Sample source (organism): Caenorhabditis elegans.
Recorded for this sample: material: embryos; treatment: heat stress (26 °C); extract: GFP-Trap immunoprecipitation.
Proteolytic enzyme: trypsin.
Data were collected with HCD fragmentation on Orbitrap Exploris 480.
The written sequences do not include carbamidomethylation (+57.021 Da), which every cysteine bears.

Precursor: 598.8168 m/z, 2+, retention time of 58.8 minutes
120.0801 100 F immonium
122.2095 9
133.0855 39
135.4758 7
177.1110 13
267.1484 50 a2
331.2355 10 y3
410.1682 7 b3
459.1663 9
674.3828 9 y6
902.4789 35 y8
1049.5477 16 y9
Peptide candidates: {"FFDLDDIIAK": "90%"}
Elemental formula: C57H85N11O17; Cleavages seen: 5 of 9; Organism: Caenorhabditis elegans